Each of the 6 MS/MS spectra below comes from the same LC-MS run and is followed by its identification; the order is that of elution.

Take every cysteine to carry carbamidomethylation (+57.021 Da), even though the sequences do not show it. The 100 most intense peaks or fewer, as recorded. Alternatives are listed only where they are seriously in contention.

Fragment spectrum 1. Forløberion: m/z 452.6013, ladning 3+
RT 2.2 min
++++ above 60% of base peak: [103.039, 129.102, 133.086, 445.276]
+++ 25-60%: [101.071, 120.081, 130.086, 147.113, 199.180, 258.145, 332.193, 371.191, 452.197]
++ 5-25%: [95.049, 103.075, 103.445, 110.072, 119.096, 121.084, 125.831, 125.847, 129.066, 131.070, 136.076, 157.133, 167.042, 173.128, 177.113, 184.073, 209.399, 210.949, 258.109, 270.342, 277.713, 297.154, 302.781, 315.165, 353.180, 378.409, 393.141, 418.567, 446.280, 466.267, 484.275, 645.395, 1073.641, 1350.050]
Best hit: QELILNSIIGQK
P(correct): 0.99
Explained intensity: 50%
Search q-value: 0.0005
Protein's organism: Helicobacter pylori
Labelled peaks: 147.11 is y1, 332.19 is y3, 445.28 is y4, 645.40 is y6, 258.11 is b2, 371.19 is b3, 484.28 is b4, 129.10 is y1-H2O, 130.09 is y1-NH3, 258.15 is y2-NH3, 315.17 is y3-NH3, 353.18 is b3-H2O, 466.27 is b4-H2O, 101.07 is a1, 446.28 is y4 iso1

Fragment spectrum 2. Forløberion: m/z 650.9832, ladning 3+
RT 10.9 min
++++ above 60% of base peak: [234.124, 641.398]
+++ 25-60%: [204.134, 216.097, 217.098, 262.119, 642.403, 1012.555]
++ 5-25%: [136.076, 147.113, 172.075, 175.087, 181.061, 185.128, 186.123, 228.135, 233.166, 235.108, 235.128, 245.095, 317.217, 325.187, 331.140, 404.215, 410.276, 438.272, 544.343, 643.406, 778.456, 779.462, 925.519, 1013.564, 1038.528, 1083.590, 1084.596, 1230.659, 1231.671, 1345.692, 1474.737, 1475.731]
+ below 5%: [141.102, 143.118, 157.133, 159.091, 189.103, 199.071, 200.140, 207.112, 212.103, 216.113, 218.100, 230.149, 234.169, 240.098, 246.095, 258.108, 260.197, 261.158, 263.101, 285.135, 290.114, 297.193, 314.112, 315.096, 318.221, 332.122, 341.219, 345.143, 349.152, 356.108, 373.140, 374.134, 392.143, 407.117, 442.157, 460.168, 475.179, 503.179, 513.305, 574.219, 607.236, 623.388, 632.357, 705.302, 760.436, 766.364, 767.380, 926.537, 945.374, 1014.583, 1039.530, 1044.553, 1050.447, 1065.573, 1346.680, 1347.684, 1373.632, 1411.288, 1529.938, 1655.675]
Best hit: NFSQEDFASFHPGGLLGK
P(correct): 0.99
Explained intensity: 80%
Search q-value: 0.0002
Protein's organism: Helicobacter pylori
Labelled peaks: 147.11 is y1, 204.13 is y2, 317.22 is y3, 544.34 is y6, 641.40 is y7, 778.46 is y8, 925.52 is y9, 1012.56 is y10, 1083.59 is y11, 1230.66 is y12, 1345.69 is y13, 1474.74 is y14, 262.12 is b2, 349.15 is b3, 186.12 is y2-H2O, 1065.57 is y11-H2O, 245.10 is b2-NH3, 331.14 is b3-H2O, 332.12 is b3-NH3, 234.12 is a2, 207.11 is int. FS-CO, 212.10 is int. PGG, 216.10 is int. SQ, 217.10 is int. FS-H2O, 228.14 is int. GGL, 235.11 is int. FS, 240.10 is int. QE-H2O, 258.11 is int. QE, 263.10 is int. DF, 285.14 is int. FH, 325.19 is int. PGGL, 341.22 is int. GGLL, 345.14 is int. SQE, 373.14 is int. QED, 374.13 is int. EDF-H2O, 392.14 is int. EDF, 438.27 is int. PGGLL, 460.17 is int. SQED, 218.10 is int. FS-H2O iso1, 235.13 is a2 iso1, 246.10 is b2-NH3 iso1, 318.22 is y3 iso1, 642.40 is y7 iso1, 643.41 is y7 iso2, 779.46 is y8 iso1, 926.54 is y9 iso1, 1013.56 is y10 iso1, 1014.58 is y10 iso2, 1084.60 is y11 iso1, 1231.67 is y12 iso1, 1346.68 is y13 iso1, 1347.68 is y13 iso2, 1475.73 is y14 iso1

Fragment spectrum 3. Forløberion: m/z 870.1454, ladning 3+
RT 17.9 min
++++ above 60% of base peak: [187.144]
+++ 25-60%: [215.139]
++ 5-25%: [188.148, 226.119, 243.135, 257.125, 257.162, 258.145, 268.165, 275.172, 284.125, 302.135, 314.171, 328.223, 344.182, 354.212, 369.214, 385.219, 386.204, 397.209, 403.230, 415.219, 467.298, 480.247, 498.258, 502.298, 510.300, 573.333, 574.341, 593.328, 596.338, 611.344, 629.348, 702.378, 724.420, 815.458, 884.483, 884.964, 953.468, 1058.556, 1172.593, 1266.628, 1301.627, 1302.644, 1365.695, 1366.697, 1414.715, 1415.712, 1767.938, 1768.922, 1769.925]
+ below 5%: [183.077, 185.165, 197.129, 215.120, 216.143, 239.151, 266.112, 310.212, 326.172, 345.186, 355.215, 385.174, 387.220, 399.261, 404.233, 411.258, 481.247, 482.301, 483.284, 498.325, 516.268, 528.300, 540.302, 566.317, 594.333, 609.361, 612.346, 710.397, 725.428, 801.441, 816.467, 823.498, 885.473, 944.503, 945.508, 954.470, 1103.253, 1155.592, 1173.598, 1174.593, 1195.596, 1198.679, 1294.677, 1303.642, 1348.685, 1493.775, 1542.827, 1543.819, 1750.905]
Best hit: TLEATLLVPQKLENNELEAVQQK
P(correct): 0.99
Explained intensity: 79%
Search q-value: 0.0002
Labelled peaks: 275.17 is y2, 403.23 is y3, 502.30 is y4, 573.33 is y5, 702.38 is y6, 815.46 is y7, 944.50 is y8, 1058.56 is y9, 1172.59 is y10, 1301.63 is y11, 1414.72 is y12, 1542.83 is y13, 1767.94 is y15, 215.14 is b2, 344.18 is b3, 415.22 is b4, 516.27 is b5, 629.35 is b6, 257.16 is y2-H2O, 258.15 is y2-NH3, 385.22 is y3-H2O, 386.20 is y3-NH3, 1750.91 is y15-NH3, 197.13 is b2-H2O, 326.17 is b3-H2O, 397.21 is b4-H2O, 498.26 is b5-H2O, 611.34 is b6-H2O, 724.42 is b7-H2O, 823.50 is b8-H2O, 187.14 is a2, 387.22 is a4, 226.12 is int. PQ, 243.14 is int. LE, 257.13 is int. QQ, 284.13 is int. EAT-H2O, 302.14 is int. EAT, 310.21 is int. LVP, 314.17 is int. LEA, 328.22 is int. TLL, 354.21 is int. PQK, 399.26 is int. ATLL, 467.30 is int. PQKL, 596.34 is int. PQKLE, 188.15 is a2 iso1, 216.14 is b2 iso1, 345.19 is b3 iso1, 355.22 is int. PQK iso1, 404.23 is y3 iso1, 574.34 is y5 iso1, 612.35 is b6-H2O iso1, 725.43 is b7-H2O iso1, 816.47 is y7 iso1, 945.51 is y8 iso1, 1173.60 is y10 iso1, 1174.59 is y10 iso2, 1302.64 is y11 iso1, 1303.64 is y11 iso2, 1415.71 is y12 iso1, 1543.82 is y13 iso1, 1768.92 is y15 iso1, 1769.93 is y15 iso2

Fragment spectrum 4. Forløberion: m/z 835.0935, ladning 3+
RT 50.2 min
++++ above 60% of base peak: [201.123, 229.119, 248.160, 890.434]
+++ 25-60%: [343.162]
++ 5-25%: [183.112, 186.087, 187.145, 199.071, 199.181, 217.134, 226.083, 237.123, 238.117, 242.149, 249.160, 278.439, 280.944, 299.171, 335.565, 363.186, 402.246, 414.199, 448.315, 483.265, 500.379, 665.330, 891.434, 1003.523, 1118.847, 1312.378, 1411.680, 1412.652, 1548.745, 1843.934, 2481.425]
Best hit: VENALLTTIHSYTNDQNLLDTK
P(correct): 0.90
Explained intensity: 53%
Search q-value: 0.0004
Labelled peaks: 248.16 is y2, 363.19 is y3, 1411.68 is y12, 1548.75 is y13, 229.12 is b2, 343.16 is b3, 414.20 is b4, 201.12 is a2, 186.09 is int. NA, 299.17 is int. NAL, 249.16 is y2 iso1

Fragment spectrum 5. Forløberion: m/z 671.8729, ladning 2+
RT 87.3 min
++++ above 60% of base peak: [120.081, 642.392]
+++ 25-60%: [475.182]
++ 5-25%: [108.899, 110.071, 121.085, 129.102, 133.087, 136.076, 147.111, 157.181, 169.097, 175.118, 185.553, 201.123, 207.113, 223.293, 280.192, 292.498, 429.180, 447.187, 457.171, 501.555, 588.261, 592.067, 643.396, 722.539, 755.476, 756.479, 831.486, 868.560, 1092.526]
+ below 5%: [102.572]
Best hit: (pyro)-QESFLLPAVISR
P(correct): 0.90
Explained intensity: 70%
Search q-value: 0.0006
Labelled peaks: 175.12 is y1, 642.39 is y6, 755.48 is y7, 868.56 is y8, 475.18 is b4, 588.26 is b5, 457.17 is b4-H2O, 447.19 is a4, 169.10 is int. PA, 201.12 is int. IS, 120.08 is Imm-F, 121.09 is Imm-F iso1, 643.40 is y6 iso1, 756.48 is y7 iso1

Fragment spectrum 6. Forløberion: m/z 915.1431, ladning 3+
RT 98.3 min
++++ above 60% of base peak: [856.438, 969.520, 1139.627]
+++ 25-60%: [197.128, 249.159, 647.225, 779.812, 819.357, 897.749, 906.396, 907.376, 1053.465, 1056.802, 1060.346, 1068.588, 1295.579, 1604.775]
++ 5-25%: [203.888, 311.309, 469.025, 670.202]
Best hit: YISANHAVLVAPVLELFSHEYNEK
P(correct): 0.90
Explained intensity: 69%
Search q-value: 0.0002
Labelled peaks: 819.36 is y6, 906.40 is y7, 1053.47 is y8, 1295.58 is y10, 1604.78 is y13, 856.44 is b8, 969.52 is b9, 1068.59 is b10, 1139.63 is b11, 249.16 is a2, 197.13 is int. PV

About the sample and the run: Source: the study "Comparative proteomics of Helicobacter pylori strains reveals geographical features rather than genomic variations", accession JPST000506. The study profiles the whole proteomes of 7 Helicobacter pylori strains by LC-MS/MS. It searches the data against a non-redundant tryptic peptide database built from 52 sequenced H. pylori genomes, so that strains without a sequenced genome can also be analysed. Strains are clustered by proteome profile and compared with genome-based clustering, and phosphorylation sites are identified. Experimental condition: organism: Helicobacter pylori. Peptides were produced with trypsin as the protease.